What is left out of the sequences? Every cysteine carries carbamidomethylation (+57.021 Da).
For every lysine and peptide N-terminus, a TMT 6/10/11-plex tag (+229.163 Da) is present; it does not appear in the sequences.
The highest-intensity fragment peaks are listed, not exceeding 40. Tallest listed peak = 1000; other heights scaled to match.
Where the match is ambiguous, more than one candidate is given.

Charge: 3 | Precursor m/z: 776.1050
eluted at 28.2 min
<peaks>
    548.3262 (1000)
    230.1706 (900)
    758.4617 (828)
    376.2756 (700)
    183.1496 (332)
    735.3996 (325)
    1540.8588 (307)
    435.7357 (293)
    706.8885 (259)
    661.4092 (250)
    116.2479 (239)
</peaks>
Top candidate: GSQRPDVLTTGAGVPIGDK
Confidence: 0.90
PTMs: only the fixed ones
Elemental formula: C95[13C]8H174N26[15N]2O32
Theoretical neutral mass: 2325.3058 Da
Mass error: -5.4 ppm
Backbone bonds with an ion: 7 of 18
Protein: Catalase (cat, Q9PT92)
Location: 20-38
Taxon: Danio rerio
Neutral mass: 2325.293 Da
Peak annotations: 376.2756 [y1], 548.3262 [y3], 661.4092 [y4], 758.4617 [y5], 435.7357 [b6 2+], 706.8885 [b12 2+], 735.3996 [b13 2+], 230.1706 [intact tag]

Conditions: Source species: Danio rerio. Sample conditions: material: liver; time: 21 days exposure. Proteins were proteolysed with trypsin. Instrument used: Q Exactive.